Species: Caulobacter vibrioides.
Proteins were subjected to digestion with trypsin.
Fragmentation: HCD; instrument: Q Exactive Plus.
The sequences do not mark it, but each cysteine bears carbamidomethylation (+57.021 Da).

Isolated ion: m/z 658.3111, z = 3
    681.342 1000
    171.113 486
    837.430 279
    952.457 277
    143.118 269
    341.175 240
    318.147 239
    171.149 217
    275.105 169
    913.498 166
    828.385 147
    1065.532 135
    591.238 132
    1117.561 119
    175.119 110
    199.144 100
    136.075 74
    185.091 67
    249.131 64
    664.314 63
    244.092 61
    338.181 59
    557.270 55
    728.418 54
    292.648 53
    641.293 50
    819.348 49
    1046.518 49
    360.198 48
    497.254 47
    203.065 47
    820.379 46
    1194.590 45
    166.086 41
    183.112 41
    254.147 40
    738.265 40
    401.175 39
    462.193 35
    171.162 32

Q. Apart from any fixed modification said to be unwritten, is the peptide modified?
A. Yes, this peptide has oxidation on M3.

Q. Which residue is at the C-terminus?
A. Residue: arginine (R).

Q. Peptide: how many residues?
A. 18 amino acid residues.

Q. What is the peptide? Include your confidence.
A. AVM(ox)PSYNEIDGVPSHANR
Probability correct: 99%

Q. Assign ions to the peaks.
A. 136.075 Imm-Y, 143.118 a2, 171.113 b2, 175.119 y1, 185.091 internal PS, 244.092 internal NE, 249.131 y4(2+), 254.147 b3-CH4SO, 292.648 y5(2+), 318.147 b3, 341.175 y6(2+), 360.198 y3, 497.254 y4, 591.238 internal PSYNE, 664.314 y6-NH3, 681.342 y6, 828.385 y15(2+), 837.430 y8, 952.457 y9, 1065.532 y10, 1194.590 y11